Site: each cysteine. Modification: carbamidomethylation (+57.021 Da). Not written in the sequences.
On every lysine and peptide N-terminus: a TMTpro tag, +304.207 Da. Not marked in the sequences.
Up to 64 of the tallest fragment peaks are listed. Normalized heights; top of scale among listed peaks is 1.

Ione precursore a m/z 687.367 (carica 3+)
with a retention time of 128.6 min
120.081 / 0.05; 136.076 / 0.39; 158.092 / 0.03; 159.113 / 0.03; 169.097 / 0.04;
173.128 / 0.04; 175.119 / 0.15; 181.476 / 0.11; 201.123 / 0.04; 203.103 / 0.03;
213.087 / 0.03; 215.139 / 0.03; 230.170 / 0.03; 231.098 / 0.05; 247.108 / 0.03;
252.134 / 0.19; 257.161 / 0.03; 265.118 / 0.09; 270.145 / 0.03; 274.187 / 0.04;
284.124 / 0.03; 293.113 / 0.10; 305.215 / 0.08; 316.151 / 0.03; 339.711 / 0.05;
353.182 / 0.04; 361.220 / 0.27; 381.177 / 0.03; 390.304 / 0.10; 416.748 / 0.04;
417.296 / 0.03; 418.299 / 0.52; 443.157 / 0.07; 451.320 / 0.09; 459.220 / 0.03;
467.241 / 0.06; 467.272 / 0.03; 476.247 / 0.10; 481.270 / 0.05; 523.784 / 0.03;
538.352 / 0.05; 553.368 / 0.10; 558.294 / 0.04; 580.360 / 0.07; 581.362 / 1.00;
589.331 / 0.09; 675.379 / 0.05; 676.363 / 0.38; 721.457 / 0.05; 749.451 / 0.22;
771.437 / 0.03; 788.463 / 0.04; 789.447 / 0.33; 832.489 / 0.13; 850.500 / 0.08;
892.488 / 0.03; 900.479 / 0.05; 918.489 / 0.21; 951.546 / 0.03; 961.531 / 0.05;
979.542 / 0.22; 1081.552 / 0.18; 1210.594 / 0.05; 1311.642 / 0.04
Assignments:
mz,ion
175.12,y1
274.19,y2
361.22,y3
476.25,y4
589.33,y5
676.36,y6
789.45,y7
918.49,y8
1081.55,y9
1210.59,y10
1311.64,y11
418.30,b1
581.36,b2
749.45,b4
850.50,b5
979.54,b6
158.09,y1-NH3
257.16,y2-NH3
459.22,y4-NH3
771.44,y7-H2O
900.48,y8-H2O
832.49,b5-H2O
961.53,b6-H2O
390.30,a1
553.37,a2
721.46,a4
951.55,a6
169.10,internal PA
173.13,internal IS-CO
201.12,internal IS
203.10,internal TE-CO
213.09,internal TE-H2O
231.10,internal TE
252.13,internal PAT-H2O
265.12,internal EY-CO
270.15,internal PAT
293.11,internal EY
316.15,internal SLN[Deamidated]
136.08,imm(Y)
305.22,tag ion
Ranking:
#1 LYPATEYEISLN[Deamidated]SVR: 0.99
Modifications: deamidation on N12; Molecular formula: C87[13C]7H147N19[15N]2O30; Share of listed intensity explained: 84%; Bonds covered: 13 of 14; Protein match: Tenascin-R (Tnr, Q8BYI9); Species: Mus musculus; Order taken from the database: P3-A4

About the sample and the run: The study covers Homo sapiens and Mus musculus. Sample details: run type: fraction series; material: hippocampus; tmt channels: wild type and Crbn knockout mice (4 each); fraction: 10. Cleaved with trypsin. Tandem mass spectra were obtained on Orbitrap Eclipse by means of HCD fragmentation.